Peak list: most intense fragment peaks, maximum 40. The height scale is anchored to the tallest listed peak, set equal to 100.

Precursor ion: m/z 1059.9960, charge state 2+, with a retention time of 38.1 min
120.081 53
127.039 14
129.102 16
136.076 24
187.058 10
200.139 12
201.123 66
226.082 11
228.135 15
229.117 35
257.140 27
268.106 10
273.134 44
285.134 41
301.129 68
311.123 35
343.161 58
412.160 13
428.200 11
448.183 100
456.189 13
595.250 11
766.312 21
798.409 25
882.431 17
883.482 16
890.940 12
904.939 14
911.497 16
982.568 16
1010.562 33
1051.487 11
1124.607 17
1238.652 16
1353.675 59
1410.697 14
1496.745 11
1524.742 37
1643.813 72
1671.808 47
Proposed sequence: DINLGERIVNNDGNFHYE - high, 99%
Modified residues: none | Elemental formula: C91H135N27O32 | Calculated mass: 2117.9766 Da | Explained intensity: 87% | Bond coverage: 12 of 17 | Source protein: Cyanovirin-N domain-containing protein (AA0117_g3940, A0A4Q4NM24) | Measured neutral mass: 2117.977 Da
Peak labels: 120.081: Imm-F | 136.076: Imm-Y | 200.139: int. IN-28 | 201.123: a(2) | 228.135: int. IN | 229.117: b(2) | 257.140: int. FH-28 | 273.134: int. HY-28 | 285.134: int. FH | 301.129: int. HY | 311.123: y(2) | 343.161: b(3) | 448.183: y(3) | 595.250: y(4) | 766.312: y(6) | 798.409: b(7) | 904.939: b(16)(2+) | 911.497: b(8) | 982.568: a(9) | 1010.562: b(9) | 1051.487: parent-17(2+) | 1124.607: b(10) | 1238.652: b(11) | 1353.675: b(12) | 1410.697: b(13) | 1496.745: a(14) | 1524.742: b(14) | 1643.813: a(15) | 1671.808: b(15)

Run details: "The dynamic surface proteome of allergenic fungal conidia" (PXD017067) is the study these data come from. The sample: organism: Alternaria alternata; material: resting conidia. Proteolytic enzyme: trypsin. Data acquired on Q Exactive.